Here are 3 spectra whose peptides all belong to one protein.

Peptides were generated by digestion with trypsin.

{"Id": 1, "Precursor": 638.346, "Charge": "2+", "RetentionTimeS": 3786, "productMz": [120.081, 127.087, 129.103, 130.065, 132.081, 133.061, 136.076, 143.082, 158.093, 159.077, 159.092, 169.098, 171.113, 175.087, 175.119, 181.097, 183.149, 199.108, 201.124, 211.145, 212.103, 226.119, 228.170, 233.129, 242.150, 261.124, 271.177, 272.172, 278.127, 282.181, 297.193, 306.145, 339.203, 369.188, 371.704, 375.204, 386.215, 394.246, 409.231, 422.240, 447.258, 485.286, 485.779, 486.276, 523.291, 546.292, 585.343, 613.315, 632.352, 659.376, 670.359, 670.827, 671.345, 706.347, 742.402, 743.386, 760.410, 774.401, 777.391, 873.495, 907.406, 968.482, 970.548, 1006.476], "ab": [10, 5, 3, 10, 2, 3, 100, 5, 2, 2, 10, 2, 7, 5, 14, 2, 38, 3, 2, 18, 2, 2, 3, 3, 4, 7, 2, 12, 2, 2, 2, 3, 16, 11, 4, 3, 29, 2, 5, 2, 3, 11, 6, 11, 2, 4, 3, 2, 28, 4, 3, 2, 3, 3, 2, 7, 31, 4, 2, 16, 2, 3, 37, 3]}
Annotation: 175.119 is y1 +R | 386.215 is y3 +PN | 485.286 is y4 +V | 632.352 is y5 +F | 760.410 is y6 +Q | 873.495 is y7 +L | 970.548 is y8 +P | 485.779 is y8^2 | 143.082 is b2 +AA | 306.145 is b3 +Y | 158.093 is y1-NH3 | 369.188 is y3-NH3 | 743.386 is y6-NH3 | 183.149 is int. PL-CO | 211.145 is int. PL | 212.103 is int. PN | 233.129 is int. YP-CO | 242.150 is int. LQ | 261.124 is int. YP | 339.203 is int. PLQ | 375.204 is int. QFV | 585.343 is int. PLQFV | 120.081 is imm(F) | 136.076 is imm(Y)
First choice: AAYPLQFVPNR
Confidence: 99%

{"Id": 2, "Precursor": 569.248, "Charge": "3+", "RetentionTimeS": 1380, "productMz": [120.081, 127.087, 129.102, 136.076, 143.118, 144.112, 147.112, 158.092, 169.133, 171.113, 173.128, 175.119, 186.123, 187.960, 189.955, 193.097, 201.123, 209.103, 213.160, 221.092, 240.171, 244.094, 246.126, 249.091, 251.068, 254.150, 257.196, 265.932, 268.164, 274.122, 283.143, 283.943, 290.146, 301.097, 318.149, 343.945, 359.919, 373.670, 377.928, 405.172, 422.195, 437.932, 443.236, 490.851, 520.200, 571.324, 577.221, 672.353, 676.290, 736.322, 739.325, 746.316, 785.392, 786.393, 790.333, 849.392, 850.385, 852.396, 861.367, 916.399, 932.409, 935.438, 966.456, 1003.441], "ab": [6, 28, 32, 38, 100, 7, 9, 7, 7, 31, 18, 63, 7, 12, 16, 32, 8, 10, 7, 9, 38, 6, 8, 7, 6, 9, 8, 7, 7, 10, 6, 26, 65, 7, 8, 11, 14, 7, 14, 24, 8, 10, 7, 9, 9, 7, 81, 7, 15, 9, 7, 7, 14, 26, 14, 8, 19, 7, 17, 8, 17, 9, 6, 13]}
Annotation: 175.119 is y1 +R | 290.146 is y2 +D | 405.172 is y3 +D | 520.200 is y4 +D | 577.221 is y5 +G | 676.290 is y6 +V | 790.333 is y7 +N | 861.367 is y8 +A | 932.409 is y9 +A | 1003.441 is y10 +A | 171.113 is b2 +GI | 318.149 is b3 +M[Oxidation] | 916.399 is b9 | 158.092 is y1-NH3 | 254.150 is b3-CH4SO | 143.118 is a2 | 209.103 is int. HA | 249.091 is int. M[Oxidation]T
First choice: GIM[Oxidation]TM[Oxidation]HAAANVGDDDR
Confidence: 99%

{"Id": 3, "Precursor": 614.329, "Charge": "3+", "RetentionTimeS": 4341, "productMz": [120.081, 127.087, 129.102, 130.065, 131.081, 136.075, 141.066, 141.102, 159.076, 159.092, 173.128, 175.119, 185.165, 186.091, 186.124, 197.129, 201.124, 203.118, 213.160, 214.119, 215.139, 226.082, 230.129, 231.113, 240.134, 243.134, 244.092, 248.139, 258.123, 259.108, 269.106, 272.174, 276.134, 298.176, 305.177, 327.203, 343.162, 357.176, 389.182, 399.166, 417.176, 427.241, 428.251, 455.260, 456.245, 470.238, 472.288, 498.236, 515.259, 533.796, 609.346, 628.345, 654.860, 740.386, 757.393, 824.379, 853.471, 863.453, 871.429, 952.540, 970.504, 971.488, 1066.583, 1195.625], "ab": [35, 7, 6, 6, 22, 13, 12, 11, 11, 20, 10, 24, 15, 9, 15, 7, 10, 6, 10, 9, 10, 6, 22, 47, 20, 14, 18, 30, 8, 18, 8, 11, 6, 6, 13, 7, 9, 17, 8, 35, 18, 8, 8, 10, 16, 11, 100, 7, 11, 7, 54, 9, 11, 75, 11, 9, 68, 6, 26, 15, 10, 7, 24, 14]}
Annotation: 175.119 is y1 +R | 472.288 is y4 +PVT | 609.346 is y5 +H | 305.177 is y5^2 | 740.386 is y6 +M | 853.471 is y7 +I | 427.241 is y7^2 | 952.540 is y8 +V | 1066.583 is y9 +N | 533.796 is y9^2 | 1195.625 is y10 +E | 654.860 is y11^2 +L | 276.134 is b2 +QF | 455.260 is y4-NH3 | 258.123 is b2-H2O | 259.108 is b2-NH3 | 417.176 is b4-NH3 | 515.259 is b5-H2O | 628.345 is b6-H2O | 757.393 is b7-H2O | 871.429 is b8-H2O | 970.504 is b9-H2O | 971.488 is b9-NH3 | 248.139 is a2 | 131.081 is int. GT-CO | 141.066 is int. GT-H2O | 159.076 is int. GT | 173.128 is int. TV-CO | 185.165 is int. VL-CO | 186.124 is int. NV-CO | 197.129 is int. PV | 201.124 is int. TV | 213.160 is int. VL | 214.119 is int. NV | 215.139 is int. LE-CO | 226.082 is int. EN-H2O | 243.134 is int. LE | 244.092 is int. EN | 269.106 is int. MH | 298.176 is int. PVT | 327.203 is int. NVI | 343.162 is int. ENV | 357.176 is int. LEN | 456.245 is int. VLEN | 120.081 is imm(F)
First choice: QFGTVLENVIMHPVTR
Confidence: 99%

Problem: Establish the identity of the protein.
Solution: phosphoenolpyruvate carboxykinase (ATP) (PTSG_03233, F2U4L5, Salpingoeca rosetta).

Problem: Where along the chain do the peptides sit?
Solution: GIMTMHAAANVGDDDR (244-259), QFGTVLENVIMHPVTR (323-338), AAYPLQFVPNR (353-363).

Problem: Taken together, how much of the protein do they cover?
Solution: 43/561 residues (8%).